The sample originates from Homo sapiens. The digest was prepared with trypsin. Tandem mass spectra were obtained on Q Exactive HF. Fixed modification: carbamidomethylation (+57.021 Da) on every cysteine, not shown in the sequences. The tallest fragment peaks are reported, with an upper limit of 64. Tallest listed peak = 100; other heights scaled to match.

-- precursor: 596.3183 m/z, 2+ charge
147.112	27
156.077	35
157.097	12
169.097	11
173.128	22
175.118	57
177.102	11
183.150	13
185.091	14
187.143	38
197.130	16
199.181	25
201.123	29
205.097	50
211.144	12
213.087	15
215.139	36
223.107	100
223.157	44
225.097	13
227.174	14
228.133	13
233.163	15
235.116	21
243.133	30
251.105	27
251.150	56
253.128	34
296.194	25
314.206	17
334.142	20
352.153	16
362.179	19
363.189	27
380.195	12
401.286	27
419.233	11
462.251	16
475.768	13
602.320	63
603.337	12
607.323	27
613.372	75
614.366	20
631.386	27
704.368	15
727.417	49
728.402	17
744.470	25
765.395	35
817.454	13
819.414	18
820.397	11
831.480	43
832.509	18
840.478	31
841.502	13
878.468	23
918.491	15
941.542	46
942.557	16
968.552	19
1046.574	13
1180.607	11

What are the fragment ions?
y1 175.118; y3 401.286; y5 613.372; y6 727.417; y7 840.478; y8 941.542; b2 251.105; b3 352.153; b3-H2O 334.142; a2 223.107

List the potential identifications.
1. SYTLNPDLIR, 99%

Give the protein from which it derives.
Aminopeptidase N (ANPEP, P15144), residues 846 to 855.